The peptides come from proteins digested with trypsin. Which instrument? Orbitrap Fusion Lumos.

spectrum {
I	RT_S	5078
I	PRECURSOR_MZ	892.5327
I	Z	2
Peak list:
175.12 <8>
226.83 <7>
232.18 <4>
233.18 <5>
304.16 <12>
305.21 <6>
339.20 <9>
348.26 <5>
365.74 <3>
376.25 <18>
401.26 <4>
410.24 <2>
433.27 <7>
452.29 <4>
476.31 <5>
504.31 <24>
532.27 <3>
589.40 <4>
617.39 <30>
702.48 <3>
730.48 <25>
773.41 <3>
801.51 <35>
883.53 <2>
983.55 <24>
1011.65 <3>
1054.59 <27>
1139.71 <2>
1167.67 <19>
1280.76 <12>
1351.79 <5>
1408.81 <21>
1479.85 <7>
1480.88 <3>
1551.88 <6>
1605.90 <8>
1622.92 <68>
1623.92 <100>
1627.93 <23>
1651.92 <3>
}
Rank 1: [TMTpro]-AGALIAPIQIVEER
Confidence: secure
Competing matches: -
PTMs: a TMTpro tag on the N-terminus
Molecular formula: C74[13C]7H139N19[15N]2O23
Share of listed intensity explained: 57%
Assigned peaks:
ion	m/z
y(1)	175.12
y(2)	304.16
y(4)	532.27
y(6)	773.41
y(8)	983.55
y(9)	1054.59
y(10)	1167.67
y(11)	1280.76
y(12)	1351.79
y(13)	1408.81
b(1)	376.25
b(2)	433.27
b(3)	504.31
b(4)	617.39
b(5)	730.48
b(6)	801.51
b(8)	1011.65
b(9)	1139.71
a(1)	348.26
a(3)	476.31
a(4)	589.40
a(5)	702.48
prec-H2O++	883.53
int(PIQ)	339.20
int(APIQ)	410.24
int(PIQI)	452.29
tag ion	305.21